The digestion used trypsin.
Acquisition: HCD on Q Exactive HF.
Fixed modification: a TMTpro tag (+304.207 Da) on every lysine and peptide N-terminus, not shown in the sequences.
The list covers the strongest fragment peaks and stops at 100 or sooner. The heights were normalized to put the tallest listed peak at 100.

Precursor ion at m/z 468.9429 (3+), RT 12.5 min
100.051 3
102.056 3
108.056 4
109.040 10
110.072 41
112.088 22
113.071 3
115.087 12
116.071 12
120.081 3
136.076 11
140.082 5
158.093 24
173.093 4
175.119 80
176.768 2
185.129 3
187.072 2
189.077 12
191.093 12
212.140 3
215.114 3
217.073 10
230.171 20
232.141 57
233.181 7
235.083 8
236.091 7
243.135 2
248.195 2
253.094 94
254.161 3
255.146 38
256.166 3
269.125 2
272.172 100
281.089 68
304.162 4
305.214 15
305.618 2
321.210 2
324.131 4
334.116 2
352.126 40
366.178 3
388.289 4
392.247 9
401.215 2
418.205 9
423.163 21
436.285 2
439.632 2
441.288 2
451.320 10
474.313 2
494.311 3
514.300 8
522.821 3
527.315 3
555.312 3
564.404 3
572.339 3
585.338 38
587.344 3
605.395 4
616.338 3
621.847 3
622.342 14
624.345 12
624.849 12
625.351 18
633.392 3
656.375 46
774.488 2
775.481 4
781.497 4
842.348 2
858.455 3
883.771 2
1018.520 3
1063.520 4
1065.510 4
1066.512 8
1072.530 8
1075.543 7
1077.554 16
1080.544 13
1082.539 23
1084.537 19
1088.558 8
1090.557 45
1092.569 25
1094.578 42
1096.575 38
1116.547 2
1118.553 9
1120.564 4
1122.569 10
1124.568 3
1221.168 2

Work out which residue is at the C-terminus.
Residue: arginine (R).

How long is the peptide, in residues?
7 residues long.

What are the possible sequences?
SYKGEGR
Reliability: fairly confident, 95%

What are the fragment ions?
m/z 102.056: imm. E
m/z 112.088: imm. R-NH3
m/z 136.076: imm. Y
m/z 158.093: y1-NH3
m/z 175.119: y1
m/z 215.114: y2-NH3
m/z 232.141: y2
m/z 305.214: whole tag
m/z 392.247: b1
m/z 418.205: y4
m/z 494.311: b3^2
m/z 522.821: b4^2
m/z 527.315: a2
m/z 555.312: b2
m/z 587.344: b5^2

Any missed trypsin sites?
The count is 1, after K3.

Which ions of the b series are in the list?
b1, b2, b3, b4 and b5.